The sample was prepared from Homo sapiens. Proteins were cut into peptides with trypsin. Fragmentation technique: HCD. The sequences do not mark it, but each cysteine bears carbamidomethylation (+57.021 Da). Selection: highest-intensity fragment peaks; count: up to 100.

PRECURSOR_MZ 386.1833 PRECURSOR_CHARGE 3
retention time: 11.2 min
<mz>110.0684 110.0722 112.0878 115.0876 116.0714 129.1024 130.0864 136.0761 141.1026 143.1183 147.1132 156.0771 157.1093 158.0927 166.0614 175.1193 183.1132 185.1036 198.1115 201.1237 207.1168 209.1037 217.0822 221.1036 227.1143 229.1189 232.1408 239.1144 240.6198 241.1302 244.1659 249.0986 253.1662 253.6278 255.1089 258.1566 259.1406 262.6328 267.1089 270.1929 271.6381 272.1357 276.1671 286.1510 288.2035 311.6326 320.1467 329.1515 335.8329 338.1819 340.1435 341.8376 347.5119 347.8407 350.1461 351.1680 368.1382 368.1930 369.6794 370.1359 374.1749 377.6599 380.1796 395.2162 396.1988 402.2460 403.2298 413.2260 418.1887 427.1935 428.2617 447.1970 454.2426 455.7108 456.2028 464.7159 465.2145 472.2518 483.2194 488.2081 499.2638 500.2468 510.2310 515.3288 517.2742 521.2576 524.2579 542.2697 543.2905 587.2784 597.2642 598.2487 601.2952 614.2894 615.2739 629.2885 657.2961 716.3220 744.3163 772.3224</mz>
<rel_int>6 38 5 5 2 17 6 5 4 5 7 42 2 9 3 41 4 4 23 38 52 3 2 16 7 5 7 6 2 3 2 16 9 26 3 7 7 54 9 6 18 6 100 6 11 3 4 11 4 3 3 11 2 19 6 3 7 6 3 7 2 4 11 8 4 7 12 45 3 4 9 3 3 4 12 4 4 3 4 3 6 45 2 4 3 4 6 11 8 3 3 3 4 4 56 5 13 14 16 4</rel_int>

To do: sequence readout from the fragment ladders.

A neutral mass of 1155.528 Da follows from the precursor at m/z 386.1833 with charge 3+.

y fragments, read from the C-terminus, starting with one water and one proton (19.018):
y1 175.1193: +156.1015 = R
y2 276.1671: +101.0478 = T
y3 413.2260: +137.0589 = H
y4 542.2697: +129.0437 = E
y5 657.2961: +115.0264 = D
y6 772.3224: +115.0263 = maybe D
Gap between the last y ion and the whole peptide (MH+): 384.21 = an unread stretch

The b series goes from the N-terminus, and its starting value is a proton (1.007):
b2 229.1189: +228.1116 = a gap that could be D + L/I, or E + V, or M + P
b4 500.2468: +271.1279 = a gap that could be D + R
b5 615.2739: +115.0271 = D
b6 744.3163: +129.0424 = E
The last b ion falls 394.21 short of MH+ minus water, which corresponds to an unread stretch

Joining the ladders at b 229.1189 and y 772.3224: 156.10 = R

These steps get as far as [228.1116 Da]R[115.0263 Da]DEHTR, leaving the gaps open.

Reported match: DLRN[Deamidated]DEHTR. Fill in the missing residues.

228.1116: DL, 228.111 by calculation
115.0263: N[Deamidated], 115.027 by calculation
The peptide's calculated mass is 1155.527 Da.

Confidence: 99%
Peak identities: 110.07 is H immonium; 112.09 is R-NH3 immonium; 157.11 is y1-H2O; 158.09 is y1-NH3; 175.12 is y1; 198.11 is y3-H2O²⁺; 201.12 is a2; 207.12 is y3²⁺; 221.10 is internal HT-H2O; 229.12 is b2; 239.11 is internal HT; 249.10 is internal EH-H2O; 258.16 is y2-H2O; 259.14 is y2-NH3; 262.63 is y4-H2O²⁺; 267.11 is internal EH; 270.19 is internal LR; 271.64 is y4²⁺; 272.14 is internal RN[Deamidated]; 276.17 is y2; 320.15 is y5-H2O²⁺; 329.15 is y5²⁺; 347.84 is y8³⁺; 368.19 is b3-NH3; 377.66 is y6-H2O²⁺; 380.18 is precursor-H2O³⁺; 395.22 is y3-H2O; 396.20 is y3-NH3; 413.23 is y3; 455.71 is y7-H2O²⁺; 456.20 is y7-NH3²⁺; 464.72 is y7²⁺; 465.21 is y7²⁺ 13C; 472.25 is a4; 483.22 is b4-NH3; 500.25 is b4; 521.26 is y8²⁺; 524.26 is y4-H2O; 542.27 is y4; 587.28 is a5; 597.26 is b5-H2O; 598.25 is b5-NH3; 615.27 is b5; 657.30 is y5; 716.32 is a6; 744.32 is b6; 772.32 is y6